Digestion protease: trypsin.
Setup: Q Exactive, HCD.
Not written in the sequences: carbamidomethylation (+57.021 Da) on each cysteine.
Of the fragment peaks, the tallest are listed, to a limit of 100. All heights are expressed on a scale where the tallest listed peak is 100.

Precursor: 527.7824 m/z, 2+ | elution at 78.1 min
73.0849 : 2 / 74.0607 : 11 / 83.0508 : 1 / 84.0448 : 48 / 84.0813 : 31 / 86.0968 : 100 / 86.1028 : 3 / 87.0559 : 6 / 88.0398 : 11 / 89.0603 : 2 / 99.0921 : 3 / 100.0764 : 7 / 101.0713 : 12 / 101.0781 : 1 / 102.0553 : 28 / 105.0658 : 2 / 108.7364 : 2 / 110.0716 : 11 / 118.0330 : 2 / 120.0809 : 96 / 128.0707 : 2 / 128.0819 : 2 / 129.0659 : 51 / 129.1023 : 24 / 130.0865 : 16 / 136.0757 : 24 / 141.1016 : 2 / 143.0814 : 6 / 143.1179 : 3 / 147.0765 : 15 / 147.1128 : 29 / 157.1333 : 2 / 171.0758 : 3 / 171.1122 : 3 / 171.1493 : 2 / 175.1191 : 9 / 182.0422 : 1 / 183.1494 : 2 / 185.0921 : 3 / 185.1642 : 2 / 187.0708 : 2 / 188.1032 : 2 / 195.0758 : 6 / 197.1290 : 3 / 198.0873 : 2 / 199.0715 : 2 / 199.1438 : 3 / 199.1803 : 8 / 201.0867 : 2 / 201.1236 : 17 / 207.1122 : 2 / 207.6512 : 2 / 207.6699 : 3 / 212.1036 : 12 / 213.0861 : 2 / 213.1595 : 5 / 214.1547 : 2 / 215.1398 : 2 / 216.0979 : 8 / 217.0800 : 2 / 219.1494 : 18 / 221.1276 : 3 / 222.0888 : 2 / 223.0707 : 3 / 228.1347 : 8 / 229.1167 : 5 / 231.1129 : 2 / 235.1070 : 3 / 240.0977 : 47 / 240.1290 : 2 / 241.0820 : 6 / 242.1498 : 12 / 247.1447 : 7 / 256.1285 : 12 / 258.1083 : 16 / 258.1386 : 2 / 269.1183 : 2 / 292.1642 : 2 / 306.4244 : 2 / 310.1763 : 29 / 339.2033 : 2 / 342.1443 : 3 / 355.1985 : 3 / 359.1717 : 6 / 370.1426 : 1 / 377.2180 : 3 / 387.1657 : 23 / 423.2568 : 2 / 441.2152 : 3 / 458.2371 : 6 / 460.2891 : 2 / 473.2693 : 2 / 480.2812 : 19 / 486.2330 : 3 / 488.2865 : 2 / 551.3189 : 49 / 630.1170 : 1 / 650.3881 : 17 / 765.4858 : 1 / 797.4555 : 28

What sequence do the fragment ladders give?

Precursor at m/z 527.7824 and 2+, hence neutral mass 1053.550 Da.

With water plus a proton (19.018) as the starting point, the y ladder from the C-terminus reads:
y1 147.1128: +128.0950 = K
y2 310.1763: +163.0635 = Y
y3 423.2568: +113.0805 = L/I
y4 480.2812: +57.0244 = G
y5 551.3189: +71.0377 = A
y6 650.3881: +99.0692 = V
y7 797.4555: +147.0674 = F
Step from the final y ion to the whole peptide (MH+): 257.10 = a mass that would fit A + W, or C(+57.02) + P, or E + Q

These singly charged ions give only part of the sequence: <gap 257.10>FVAGLYK. L is written for L/I.

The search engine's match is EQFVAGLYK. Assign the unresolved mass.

EQ accounts for the 257.10 gap (calc. 257.101).
Peptide mass: 1053.549 Da (calculated).

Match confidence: 0.99
Peak labels:
m/z 84.0448: imm. E-H2O
m/z 84.0813: imm. K-NH3
m/z 86.0968: imm. L/I
m/z 101.0713: imm. Q
m/z 102.0553: a1
m/z 120.0809: imm. F
m/z 129.0659: internal AG
m/z 129.1023: y1-H2O
m/z 130.0865: y1-NH3
m/z 136.0757: imm. Y
m/z 143.1179: internal VA-CO
m/z 147.1128: y1
m/z 171.1122: internal VA
m/z 219.1494: internal FV-CO
m/z 228.1347: internal VAG
m/z 240.0977: b2-H2O
m/z 241.0820: b2-NH3
m/z 242.1498: internal AGL
m/z 247.1447: internal FV
m/z 258.1083: b2
m/z 292.1642: y2-H2O
m/z 310.1763: y2
m/z 387.1657: b3-H2O
m/z 423.2568: y3
m/z 480.2812: y4
m/z 486.2330: b4-H2O
m/z 551.3189: y5
m/z 650.3881: y6
m/z 797.4555: y7